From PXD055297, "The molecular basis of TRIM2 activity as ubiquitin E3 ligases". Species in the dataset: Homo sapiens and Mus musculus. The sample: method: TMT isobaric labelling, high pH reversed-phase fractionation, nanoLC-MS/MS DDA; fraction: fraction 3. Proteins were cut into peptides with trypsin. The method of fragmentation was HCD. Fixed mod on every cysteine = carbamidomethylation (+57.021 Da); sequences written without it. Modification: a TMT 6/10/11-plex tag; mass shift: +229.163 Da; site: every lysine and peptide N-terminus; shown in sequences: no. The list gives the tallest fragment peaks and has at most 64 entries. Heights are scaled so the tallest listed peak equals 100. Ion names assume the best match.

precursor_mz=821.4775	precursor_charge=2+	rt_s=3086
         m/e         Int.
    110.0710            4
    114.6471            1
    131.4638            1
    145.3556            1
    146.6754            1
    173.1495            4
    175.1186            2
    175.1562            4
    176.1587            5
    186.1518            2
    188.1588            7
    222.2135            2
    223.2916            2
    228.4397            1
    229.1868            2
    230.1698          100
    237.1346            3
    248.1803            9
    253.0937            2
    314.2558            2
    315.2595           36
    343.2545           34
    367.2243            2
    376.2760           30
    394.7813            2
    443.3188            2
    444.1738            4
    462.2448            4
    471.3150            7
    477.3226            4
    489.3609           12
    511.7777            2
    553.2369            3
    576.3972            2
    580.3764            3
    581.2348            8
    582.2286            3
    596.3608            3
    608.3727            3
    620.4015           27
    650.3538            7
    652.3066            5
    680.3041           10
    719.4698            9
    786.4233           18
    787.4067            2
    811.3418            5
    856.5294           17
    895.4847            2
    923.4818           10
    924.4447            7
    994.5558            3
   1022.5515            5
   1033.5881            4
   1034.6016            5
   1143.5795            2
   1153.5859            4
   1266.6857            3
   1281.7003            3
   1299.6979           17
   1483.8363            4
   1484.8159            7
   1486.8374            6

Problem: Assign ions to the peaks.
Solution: 376.2760 = y1 +K | 489.3609 = y2 +L | 620.4015 = y3 +M | 719.4698 = y4 +V | 856.5294 = y5 +H | 1299.6979 = y10 | 650.3538 = y10^2+ | 343.2545 = b1 +L | 786.4233 = b6 | 923.4818 = b7 +H | 462.2448 = b7^2+ | 1022.5515 = b8 +V | 511.7777 = b8^2+ | 1153.5859 = b9 +M | 1266.6857 = b10 +L | 315.2595 = a1 | 895.4847 = a7 | 994.5558 = a8 | 237.1346 = int HV | 253.0937 = int DH | 444.1738 = int PSGSD | 581.2348 = int PSGSDH | 110.0710 = immonium H | 230.1698 = cleaved tag

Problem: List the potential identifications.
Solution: LPSGSDHVMLK (prob. 98%)

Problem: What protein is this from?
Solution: Neural cell adhesion molecule 1 (NCAM1, P13591, Homo sapiens), residues 662 to 672; it is shared, with other genes numbering 1.